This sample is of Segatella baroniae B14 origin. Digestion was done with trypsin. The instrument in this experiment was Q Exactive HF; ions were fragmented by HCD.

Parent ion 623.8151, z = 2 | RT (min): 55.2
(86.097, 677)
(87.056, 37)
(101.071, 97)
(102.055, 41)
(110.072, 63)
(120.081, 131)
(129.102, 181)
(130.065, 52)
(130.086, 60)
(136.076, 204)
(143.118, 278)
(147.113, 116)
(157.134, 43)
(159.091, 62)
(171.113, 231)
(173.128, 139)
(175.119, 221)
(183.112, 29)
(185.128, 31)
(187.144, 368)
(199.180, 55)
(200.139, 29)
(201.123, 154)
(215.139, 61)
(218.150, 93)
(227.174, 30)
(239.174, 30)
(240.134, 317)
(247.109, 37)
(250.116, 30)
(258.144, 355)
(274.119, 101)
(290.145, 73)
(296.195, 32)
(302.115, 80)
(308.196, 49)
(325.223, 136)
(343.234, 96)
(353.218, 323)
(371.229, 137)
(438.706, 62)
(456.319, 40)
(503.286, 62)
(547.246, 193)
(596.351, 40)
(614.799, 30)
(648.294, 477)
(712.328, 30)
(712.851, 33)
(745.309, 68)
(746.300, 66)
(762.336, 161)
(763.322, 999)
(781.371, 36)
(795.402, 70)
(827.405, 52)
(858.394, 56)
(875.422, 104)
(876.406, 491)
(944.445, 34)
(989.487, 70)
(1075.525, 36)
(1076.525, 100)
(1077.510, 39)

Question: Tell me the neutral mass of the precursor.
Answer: 1245.616 Da, from (m/z − 1.00728) × 2.

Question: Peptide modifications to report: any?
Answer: Yes. Reportable: deamidation on N6.

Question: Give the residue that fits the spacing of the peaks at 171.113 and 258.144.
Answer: Gap: 87.031 | Match: serine (S) | Residue mass: 87.032

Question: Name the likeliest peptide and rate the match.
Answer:
  GLSLIN(+0.98)TGAEDR, probability 0.99

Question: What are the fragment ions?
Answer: L/I immonium 86.097, E immonium 102.055, a2 143.118, b2 171.113, LS-28 internal 173.128, y1 175.119, LS-18 internal 183.112, LI-28 internal 199.180, LS internal 201.123, LI internal 227.174, b3-18 240.134, b3 258.144, y2 290.145, a4 343.234, b4-18 353.218, b4 371.229, y8(2+) 438.706, y5 547.246, y6 648.294, y7-18 745.309, y7-17 746.300, y7 763.322, y8-18 858.394, y8 876.406, y9 989.487, y10 1076.525